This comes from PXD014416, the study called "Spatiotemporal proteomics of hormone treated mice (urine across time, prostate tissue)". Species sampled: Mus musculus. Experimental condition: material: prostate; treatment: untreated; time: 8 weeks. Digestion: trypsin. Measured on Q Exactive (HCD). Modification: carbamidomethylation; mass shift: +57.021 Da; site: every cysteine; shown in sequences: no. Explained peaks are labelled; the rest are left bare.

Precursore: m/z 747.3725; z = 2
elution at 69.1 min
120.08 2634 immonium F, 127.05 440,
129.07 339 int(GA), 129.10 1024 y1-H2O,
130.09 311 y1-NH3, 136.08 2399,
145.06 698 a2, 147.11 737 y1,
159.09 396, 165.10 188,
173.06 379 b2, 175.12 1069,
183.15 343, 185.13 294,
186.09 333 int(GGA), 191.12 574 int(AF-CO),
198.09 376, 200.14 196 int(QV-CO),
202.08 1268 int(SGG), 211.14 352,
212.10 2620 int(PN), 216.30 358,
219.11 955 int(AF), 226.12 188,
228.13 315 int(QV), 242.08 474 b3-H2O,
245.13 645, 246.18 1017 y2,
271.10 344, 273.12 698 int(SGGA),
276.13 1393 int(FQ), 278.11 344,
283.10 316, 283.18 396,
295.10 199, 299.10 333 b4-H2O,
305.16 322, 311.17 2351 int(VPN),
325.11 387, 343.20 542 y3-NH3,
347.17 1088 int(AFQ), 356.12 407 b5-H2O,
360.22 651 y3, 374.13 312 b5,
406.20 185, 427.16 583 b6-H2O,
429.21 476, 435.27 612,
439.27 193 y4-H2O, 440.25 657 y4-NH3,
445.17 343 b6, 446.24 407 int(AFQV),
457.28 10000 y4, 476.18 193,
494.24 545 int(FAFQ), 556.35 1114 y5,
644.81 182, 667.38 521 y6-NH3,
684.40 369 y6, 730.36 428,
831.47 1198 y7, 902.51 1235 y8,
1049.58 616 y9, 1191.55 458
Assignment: GDSGGAFAFQVPNVK
Probability: 99%
Species: Mus musculus
Neutral mass: 1492.730 Da
Residues whose order the peaks leave open: G1-D2, S3-G5